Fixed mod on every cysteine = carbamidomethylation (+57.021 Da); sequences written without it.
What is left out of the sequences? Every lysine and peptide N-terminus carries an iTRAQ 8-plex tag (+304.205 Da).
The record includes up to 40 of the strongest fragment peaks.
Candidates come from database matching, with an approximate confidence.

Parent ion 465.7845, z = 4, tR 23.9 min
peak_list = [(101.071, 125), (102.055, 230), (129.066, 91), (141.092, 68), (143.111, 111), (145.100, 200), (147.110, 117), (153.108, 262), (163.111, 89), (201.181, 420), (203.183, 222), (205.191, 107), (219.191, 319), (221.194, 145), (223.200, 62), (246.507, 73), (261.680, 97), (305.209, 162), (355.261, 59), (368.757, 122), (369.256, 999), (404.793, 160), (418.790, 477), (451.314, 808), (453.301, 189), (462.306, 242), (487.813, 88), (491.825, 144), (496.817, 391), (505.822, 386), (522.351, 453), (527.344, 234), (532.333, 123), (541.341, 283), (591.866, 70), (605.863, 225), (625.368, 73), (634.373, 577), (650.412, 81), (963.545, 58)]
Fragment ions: [(451.314, "y1 +K"), (522.351, "y2 +A"), (261.680, "y2++"), (650.412, "y4 +GA"), (369.256, "b1++ +K"), (418.790, "b2++ +V"), (462.306, "b3++ +S"), (505.822, "b4++ +S"), (541.341, "b5++ +A"), (605.863, "b6++ +E"), (634.373, "b7++ +G"), (453.301, "b3-H2O++"), (496.817, "b4-H2O++"), (532.333, "b5-H2O++"), (625.368, "b7-H2O++"), (101.071, "int GA-CO"), (129.066, "int GA"), (102.055, "immonium E"), (305.209, "intact tag")]
Call: KVSSAEGAAK (high, 99%)
Chemical formula: C60[13C]21H142N21[15N]3O24
Calculated mass: 1859.1244 Da
Mass error: -8.3 ppm
Share of listed intensity explained: 66%
Cleavages seen: 9 of 9
Measured neutral mass: 1859.109 Da
Order not shown by the fragments: none

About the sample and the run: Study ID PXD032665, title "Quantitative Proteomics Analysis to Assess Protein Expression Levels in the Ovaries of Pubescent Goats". Source species: Capra hircus. Conditions of this sample: strain: Anhui white goat; material: ovary; itraq mix: prepubertal and pubertal ovaries. The sample was digested using trypsin. Spectra were acquired on Q Exactive HF.